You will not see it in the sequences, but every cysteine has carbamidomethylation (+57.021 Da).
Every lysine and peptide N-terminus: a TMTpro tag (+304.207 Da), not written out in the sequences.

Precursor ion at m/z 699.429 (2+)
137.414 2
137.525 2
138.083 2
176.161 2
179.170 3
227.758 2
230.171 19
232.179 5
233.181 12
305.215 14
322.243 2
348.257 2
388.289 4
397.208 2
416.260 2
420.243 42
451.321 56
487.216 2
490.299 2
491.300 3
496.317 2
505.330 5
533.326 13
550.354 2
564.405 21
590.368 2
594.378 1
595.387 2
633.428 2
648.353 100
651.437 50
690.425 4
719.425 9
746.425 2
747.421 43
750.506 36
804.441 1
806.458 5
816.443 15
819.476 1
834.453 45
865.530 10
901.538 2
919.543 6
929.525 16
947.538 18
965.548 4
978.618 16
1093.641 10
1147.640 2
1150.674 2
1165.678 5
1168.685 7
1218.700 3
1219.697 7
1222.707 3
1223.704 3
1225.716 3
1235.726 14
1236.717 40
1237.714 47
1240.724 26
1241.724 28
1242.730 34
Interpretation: DLDVSIK (0.99)
Modified residues: only the fixed ones | Elemental formula: C50[13C]14H110N10[15N]4O19 | Calculated monoisotopic mass: 1396.8423 Da | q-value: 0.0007 | Protein match: AP-1 complex subunit gamma-1 (AP1G1, O43747) | Position in protein: 356-362 | Taxon: Homo sapiens | Order taken from the database: none
Fragment assignments:
137.414 2 none
137.525 2 none
138.083 2 none
176.161 2 none
179.170 3 none
227.758 2 none
230.171 19 none
232.179 5 none
233.181 12 none
305.215 14 whole tag
322.243 2 none
348.257 2 none
388.289 4 none
397.208 2 none
416.260 2 none
420.243 42 b1
451.321 56 y1
487.216 2 none
490.299 2 none
491.300 3 none
496.317 2 none
505.330 5 a2
533.326 13 b2
550.354 2 none
564.405 21 y2
590.368 2 none
594.378 1 none
595.387 2 none
633.428 2 y3-H2O
648.353 100 b3
651.437 50 y3
690.425 4 parent-H2O(2+)
719.425 9 a4
746.425 2 none
747.421 43 b4
750.506 36 y4
804.441 1 none
806.458 5 a5
816.443 15 b5-H2O
819.476 1 none
834.453 45 b5
865.530 10 y5
901.538 2 none
919.543 6 a6
929.525 16 b6-H2O
947.538 18 b6
965.548 4 none
978.618 16 y6
1093.641 10 none
1147.640 2 none
1150.674 2 none
1165.678 5 none
1168.685 7 none
1218.700 3 none
1219.697 7 none
1222.707 3 none
1223.704 3 none
1225.716 3 none
1235.726 14 none
1236.717 40 none
1237.714 47 none
1240.724 26 none
1241.724 28 none
1242.730 34 none

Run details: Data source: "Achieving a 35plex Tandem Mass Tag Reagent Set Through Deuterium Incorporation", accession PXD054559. The sample was sourced from Homo sapiens. Recorded for this sample: material: cells. Enzyme used for proteolysis: trypsin. Acquired with HCD fragmentation.